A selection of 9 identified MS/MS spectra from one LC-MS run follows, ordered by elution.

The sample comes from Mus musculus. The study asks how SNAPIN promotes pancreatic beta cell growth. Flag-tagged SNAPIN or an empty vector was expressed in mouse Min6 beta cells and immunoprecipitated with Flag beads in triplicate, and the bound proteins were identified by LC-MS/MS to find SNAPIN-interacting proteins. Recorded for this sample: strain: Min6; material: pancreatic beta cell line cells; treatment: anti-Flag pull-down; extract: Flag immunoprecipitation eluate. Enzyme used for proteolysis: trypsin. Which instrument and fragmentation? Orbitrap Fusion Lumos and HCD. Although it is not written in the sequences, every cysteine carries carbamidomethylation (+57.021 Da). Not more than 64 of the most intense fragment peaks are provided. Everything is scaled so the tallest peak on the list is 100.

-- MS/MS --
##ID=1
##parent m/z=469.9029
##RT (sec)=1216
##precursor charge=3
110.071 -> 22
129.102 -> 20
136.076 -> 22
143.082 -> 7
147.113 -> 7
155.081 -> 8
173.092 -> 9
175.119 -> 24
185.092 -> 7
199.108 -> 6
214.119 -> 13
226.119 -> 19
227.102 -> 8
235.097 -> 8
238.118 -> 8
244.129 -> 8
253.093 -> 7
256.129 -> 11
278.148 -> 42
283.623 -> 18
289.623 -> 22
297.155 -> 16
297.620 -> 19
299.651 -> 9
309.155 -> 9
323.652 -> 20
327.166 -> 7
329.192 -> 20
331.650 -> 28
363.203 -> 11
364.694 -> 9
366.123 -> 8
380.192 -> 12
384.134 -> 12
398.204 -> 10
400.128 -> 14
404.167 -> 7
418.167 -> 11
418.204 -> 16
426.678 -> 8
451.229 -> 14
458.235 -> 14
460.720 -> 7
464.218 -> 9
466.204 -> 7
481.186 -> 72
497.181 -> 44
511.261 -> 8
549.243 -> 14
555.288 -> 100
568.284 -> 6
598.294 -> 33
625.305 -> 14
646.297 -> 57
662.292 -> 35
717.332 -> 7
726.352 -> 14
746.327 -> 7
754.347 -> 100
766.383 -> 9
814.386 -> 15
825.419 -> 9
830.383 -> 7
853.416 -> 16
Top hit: RPAGEGGEVPEGPR
Reliability: secure, 99%
Formula: C58H94N20O21; Share of listed intensity explained: 35%; Backbone bonds with an ion: 8 of 13; From protein: Anoctamin-8 (Ano8, Q6PB70); Organism: Mus musculus
Fragment annotation: 175.119: y1, 226.119: internal PAG, 278.148: y5++, 329.192: y3, 418.204: b9-H2O++, 458.235: y4, 511.261: b5, 555.288: y5, 568.284: b6, 625.305: b7, 726.352: a8, 754.347: b8, 825.419: a9, 853.416: b9
Another precursor seems to contribute: HM(ox)DPPPAPMQDR (3+), giving 400.128: b3, 497.181: b4, 549.243: y4, 646.297: y5, 717.332: y6, 814.386: y7

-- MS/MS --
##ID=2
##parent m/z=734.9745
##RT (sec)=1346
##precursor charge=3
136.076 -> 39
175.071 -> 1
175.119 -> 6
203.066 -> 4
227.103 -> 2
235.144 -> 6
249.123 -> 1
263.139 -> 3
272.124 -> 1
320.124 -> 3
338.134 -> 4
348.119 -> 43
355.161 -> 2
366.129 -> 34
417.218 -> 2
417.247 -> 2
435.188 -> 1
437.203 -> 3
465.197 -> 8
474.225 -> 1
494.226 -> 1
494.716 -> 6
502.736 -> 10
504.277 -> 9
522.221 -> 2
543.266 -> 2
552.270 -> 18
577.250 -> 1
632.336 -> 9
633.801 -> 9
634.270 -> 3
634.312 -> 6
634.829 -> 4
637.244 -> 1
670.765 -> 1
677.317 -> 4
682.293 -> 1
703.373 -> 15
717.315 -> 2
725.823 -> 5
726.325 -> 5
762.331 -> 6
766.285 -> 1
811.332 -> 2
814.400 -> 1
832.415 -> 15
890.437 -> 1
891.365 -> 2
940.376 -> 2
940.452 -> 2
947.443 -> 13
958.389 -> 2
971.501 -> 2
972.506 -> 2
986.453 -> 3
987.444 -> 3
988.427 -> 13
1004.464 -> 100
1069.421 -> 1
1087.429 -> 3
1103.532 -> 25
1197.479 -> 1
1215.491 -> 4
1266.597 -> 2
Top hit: EFASHQEEEQPEQGCGANR
Reliability: probable, 90%
Formula: C88H131N29O36S; Share of listed intensity explained: 12%; Backbone bonds with an ion: 10 of 18
Fragment annotation: 175.119: y1, 249.123: a2, 417.218: y4, 435.188: b4, 494.716: y9++, 577.250: y5, 634.270: y6, 682.293: b6-H2O, 762.331: y7, 811.332: b7-H2O, 891.365: y8, 940.376: b8-H2O, 958.389: b8, 988.427: y9, 1069.421: b9-H2O, 1087.429: b9, 1197.479: b10-H2O, 1215.491: b10

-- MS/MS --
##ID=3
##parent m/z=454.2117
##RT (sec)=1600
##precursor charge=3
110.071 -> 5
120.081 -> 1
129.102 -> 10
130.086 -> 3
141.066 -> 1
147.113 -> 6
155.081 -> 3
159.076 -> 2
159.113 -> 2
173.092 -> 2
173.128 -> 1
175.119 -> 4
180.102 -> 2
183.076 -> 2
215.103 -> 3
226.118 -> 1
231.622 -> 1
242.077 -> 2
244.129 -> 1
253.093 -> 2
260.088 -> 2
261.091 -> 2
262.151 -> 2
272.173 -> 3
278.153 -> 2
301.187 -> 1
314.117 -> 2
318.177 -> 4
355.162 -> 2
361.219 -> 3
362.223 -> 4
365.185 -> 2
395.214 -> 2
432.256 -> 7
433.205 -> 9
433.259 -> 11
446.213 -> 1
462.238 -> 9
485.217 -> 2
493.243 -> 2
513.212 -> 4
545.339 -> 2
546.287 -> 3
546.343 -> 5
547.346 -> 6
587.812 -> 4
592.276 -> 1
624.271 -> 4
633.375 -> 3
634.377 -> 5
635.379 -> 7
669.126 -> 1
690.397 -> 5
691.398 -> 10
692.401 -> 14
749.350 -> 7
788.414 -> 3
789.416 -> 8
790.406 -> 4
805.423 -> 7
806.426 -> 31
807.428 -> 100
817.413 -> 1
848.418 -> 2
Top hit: LM(ox)DHVGTEPSMK
Reliability: probable, 90%
Formula: C56H93N15O20S2; Share of listed intensity explained: 16%; Backbone bonds with an ion: 8 of 11; From protein: Dolichyl-diphosphooligosaccharide--protein glycosyltransferase subunit 2 (Rpn2, Q9DBG6); Organism: Mus musculus
Fragment annotation: 110.071: imm H, 129.102: y1-H2O, 130.086: y1-NH3, 147.113: y1, 231.622: y4++, 278.153: y2, 365.185: y3, 462.238: y4, 485.217: a4, 493.243: y9++, 513.212: b4, 592.276: y11-CH4SO++, 624.271: y11++, 749.350: y7, 848.418: y8

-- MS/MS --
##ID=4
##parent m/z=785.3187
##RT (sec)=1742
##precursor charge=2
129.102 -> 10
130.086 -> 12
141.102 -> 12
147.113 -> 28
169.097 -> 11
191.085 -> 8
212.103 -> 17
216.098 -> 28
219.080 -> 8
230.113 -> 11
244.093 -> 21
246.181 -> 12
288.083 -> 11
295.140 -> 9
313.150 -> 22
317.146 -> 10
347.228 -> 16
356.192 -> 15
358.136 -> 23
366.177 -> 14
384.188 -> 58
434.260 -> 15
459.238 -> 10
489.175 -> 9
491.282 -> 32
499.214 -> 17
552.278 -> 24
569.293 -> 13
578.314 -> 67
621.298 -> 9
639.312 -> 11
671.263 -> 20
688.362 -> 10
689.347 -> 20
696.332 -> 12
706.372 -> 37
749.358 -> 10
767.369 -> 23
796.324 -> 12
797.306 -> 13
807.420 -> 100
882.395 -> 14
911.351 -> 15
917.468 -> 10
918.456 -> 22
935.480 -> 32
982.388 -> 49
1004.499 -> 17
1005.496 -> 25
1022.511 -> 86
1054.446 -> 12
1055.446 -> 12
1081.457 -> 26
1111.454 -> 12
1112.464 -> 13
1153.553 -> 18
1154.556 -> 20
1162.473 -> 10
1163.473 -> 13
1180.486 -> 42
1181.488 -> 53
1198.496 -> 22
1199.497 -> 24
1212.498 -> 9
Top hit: DQNMVADCSATSDR
Reliability: probable, 90%
Formula: C58H96N20O27S2; Share of listed intensity explained: 14%; Backbone bonds with an ion: 6 of 13; From protein: Tumor necrosis factor receptor superfamily member 23 (Tnfrsf23, Q9ER63); Organism: Mus musculus
Fragment annotation: 216.098: a2, 244.093: b2, 358.136: b3, 489.175: b4, 796.324: y7, 911.351: y8, 982.388: y9, 1081.457: y10, 1212.498: y11

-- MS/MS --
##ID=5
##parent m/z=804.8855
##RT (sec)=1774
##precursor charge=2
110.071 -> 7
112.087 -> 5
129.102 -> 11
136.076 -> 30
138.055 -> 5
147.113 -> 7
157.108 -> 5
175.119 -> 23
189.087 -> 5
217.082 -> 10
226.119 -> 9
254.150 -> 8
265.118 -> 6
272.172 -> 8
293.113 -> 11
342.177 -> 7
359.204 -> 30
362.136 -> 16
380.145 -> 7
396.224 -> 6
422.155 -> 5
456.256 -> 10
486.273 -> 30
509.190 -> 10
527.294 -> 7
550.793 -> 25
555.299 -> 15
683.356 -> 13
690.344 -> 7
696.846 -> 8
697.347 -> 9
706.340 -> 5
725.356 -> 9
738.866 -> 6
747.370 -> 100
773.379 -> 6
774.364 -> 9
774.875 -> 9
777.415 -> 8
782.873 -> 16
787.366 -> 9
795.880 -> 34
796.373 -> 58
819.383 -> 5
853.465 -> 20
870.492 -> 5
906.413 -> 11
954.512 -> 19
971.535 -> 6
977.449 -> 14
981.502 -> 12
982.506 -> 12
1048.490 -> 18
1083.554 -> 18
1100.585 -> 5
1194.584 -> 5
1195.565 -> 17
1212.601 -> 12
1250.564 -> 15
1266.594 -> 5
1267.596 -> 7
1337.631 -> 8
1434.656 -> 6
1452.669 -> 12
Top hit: DTYEETGLQGRPSR
Reliability: secure, 99%
Formula: C66H105N21O26; Share of listed intensity explained: 67%; Backbone bonds with an ion: 8 of 13; From protein: Ribonuclease P protein subunit p40 (Rpp40, Q8R1F9); Organism: Mus musculus
Fragment annotation: 112.087: imm R-NH3, 136.076: imm Y, 157.108: y1-H2O, 175.119: y1, 189.087: a2, 217.082: b2, 265.118: internal TY, 293.113: internal YE, 342.177: y3-NH3, 359.204: y3, 362.136: b3-H2O, 380.145: b3, 422.155: internal YEE, 486.273: y9++, 509.190: b4, 550.793: y10++, 555.299: y5-NH3, 683.356: y6-NH3, 696.846: y12++, 697.347: y12++ isotope, 747.370: y13++, 795.880: prec-H2O++, 796.373: prec-NH3++, 853.465: y8-NH3, 870.492: y8, 954.512: y9-NH3, 971.535: y9, 1083.554: y10-NH3, 1100.585: y10, 1212.601: y11-NH3, 1250.564: b11, 1434.656: b13

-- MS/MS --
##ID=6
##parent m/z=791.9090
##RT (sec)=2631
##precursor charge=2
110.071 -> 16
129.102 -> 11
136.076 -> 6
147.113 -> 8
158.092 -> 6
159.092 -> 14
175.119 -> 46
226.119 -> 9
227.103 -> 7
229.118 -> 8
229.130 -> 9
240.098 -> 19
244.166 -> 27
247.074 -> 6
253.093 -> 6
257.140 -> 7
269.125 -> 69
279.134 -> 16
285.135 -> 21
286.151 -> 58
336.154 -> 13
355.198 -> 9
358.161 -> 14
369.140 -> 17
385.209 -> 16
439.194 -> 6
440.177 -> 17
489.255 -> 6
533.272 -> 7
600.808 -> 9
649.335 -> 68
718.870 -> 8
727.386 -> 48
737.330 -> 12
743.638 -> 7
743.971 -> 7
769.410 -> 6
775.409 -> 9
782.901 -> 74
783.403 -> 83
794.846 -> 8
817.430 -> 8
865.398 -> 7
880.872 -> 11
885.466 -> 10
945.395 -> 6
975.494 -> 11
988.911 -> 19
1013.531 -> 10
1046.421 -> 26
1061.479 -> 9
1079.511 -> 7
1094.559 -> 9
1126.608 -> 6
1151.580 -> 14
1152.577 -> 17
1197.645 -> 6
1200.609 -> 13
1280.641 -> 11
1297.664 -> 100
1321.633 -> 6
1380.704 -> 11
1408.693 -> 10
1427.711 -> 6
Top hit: ERPPQSASLQGWAR
Reliability: secure, 99%
Formula: C68H107N23O21; Share of listed intensity explained: 62%; Backbone bonds with an ion: 8 of 13; From protein: ArhGAP9 (Arhgap9, Q1HDU4); Organism: Mus musculus
Fragment annotation: 158.092: y1-NH3, 159.092: imm W, 175.119: y1, 226.119: internal PQ, 229.130: y2-NH3, 269.125: b2-NH3, 286.151: b2, 489.255: y4, 600.808: y11++, 649.335: y12++, 718.870: y13-NH3++, 727.386: y13++, 782.901: prec-H2O++, 783.403: prec-H2O++ isotope, 817.430: y7, 975.494: y9, 1094.559: b10, 1151.580: b11, 1152.577: b11 isotope, 1200.609: y11, 1280.641: y12-NH3, 1297.664: y12, 1380.704: a13, 1408.693: b13

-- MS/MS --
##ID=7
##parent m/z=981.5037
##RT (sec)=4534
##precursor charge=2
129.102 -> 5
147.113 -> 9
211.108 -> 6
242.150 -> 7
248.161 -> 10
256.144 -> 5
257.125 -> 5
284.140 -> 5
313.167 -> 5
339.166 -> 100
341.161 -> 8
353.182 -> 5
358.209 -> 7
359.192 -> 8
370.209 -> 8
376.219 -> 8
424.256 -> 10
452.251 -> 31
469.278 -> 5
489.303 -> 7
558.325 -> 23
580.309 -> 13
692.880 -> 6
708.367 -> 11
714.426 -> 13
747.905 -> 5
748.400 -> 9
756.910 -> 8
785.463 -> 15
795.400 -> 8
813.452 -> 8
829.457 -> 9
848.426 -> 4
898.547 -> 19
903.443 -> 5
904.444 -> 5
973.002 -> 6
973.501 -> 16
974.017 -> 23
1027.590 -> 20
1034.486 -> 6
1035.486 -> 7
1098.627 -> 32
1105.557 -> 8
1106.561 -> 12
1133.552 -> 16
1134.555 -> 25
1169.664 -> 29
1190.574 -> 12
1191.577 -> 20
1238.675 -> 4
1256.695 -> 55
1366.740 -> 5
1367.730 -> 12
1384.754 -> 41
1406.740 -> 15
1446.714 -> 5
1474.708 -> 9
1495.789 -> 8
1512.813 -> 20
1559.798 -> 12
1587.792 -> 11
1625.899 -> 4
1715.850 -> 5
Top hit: RQFASQANMVGPWIQTK
Reliability: probable, 90%
Formula: C87H136N26O24S; Share of listed intensity explained: 14%; Backbone bonds with an ion: 8 of 16; From protein: Alpha-actinin-4 (Actn4, P57780); Organism: Mus musculus
Fragment annotation: 129.102: y1-H2O, 147.113: y1, 248.161: y2, 358.209: y3-H2O, 359.192: y3-NH3, 376.219: y3, 489.303: y4, 829.457: y7, 903.443: b8, 904.444: b8 isotope, 1034.486: b9, 1035.486: b9 isotope, 1105.557: a10, 1133.552: b10, 1190.574: b11

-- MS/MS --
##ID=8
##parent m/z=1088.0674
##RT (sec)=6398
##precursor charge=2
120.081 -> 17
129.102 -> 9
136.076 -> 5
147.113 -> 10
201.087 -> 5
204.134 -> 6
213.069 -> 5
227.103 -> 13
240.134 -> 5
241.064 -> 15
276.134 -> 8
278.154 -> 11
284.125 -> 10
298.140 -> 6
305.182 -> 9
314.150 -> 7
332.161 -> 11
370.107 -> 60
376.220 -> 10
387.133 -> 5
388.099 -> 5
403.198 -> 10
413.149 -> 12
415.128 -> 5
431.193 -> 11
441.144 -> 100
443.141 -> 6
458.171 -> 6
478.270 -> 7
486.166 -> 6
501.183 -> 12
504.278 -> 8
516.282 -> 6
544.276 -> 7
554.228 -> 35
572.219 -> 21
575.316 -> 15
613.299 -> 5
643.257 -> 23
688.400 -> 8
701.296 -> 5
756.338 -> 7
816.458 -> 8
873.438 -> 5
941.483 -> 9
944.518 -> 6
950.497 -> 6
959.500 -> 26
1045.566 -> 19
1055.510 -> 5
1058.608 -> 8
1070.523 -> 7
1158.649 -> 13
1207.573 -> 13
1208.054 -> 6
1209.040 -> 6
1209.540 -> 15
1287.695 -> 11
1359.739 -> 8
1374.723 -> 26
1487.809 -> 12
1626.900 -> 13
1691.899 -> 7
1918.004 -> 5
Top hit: ASVPEGFLSELTQQLAQATGK
Reliability: probable, 90%
Formula: C95H155N25O33; Share of listed intensity explained: 34%; Backbone bonds with an ion: 16 of 20
Fragment annotation: 120.081: imm F, 129.102: y1-H2O, 147.113: y1, 204.134: y2, 240.134: b3-H2O, 284.125: internal PEG, 305.182: y3, 376.220: y4, 431.193: internal PEGF, 504.278: y5, 544.276: internal PEGFL, 575.316: y6, 688.400: y7, 816.458: y8, 944.518: y9, 950.497: y18-H2O++, 959.500: y18++, 1045.566: y10, 1158.649: y11, 1287.695: y12, 1374.723: y13, 1487.809: y14, 1691.899: y16, 1918.004: y18

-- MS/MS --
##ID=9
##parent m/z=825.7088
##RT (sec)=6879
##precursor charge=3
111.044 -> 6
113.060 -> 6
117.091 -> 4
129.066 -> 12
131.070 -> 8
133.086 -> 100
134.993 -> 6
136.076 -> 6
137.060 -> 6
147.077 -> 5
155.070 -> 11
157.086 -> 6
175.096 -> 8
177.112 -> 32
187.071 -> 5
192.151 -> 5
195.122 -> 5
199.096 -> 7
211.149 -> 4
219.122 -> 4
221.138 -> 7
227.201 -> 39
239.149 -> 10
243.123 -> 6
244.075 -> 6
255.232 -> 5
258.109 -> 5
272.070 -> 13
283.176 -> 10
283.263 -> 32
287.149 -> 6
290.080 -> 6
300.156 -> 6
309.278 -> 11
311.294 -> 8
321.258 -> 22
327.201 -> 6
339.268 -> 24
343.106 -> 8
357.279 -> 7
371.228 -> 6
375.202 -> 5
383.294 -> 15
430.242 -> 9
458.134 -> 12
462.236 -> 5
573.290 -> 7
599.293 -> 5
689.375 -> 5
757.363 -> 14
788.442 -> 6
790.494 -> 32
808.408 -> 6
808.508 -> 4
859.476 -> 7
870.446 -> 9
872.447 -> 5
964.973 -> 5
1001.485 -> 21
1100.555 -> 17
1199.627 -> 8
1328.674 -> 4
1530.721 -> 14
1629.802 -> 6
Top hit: ECADAGELVDSEVVMLSAHWEK
Reliability: secure, 99%
Formula: C105H163N27O38S2; Share of listed intensity explained: 22%; Backbone bonds with an ion: 12 of 21; From protein: Dysbindin (Dtnbp1, Q91WZ8); Organism: Mus musculus
Fragment annotation: 258.109: internal ADA, 272.070: b2-H2O, 290.080: b2, 300.156: internal GEL, 343.106: b3-H2O, 458.134: b4-H2O, 462.236: y3, 599.293: y4, 757.363: y6, 870.446: y7, 964.973: y17++, 1001.485: y8, 1100.555: y9, 1199.627: y10, 1328.674: y11, 1530.721: y13, 1629.802: y14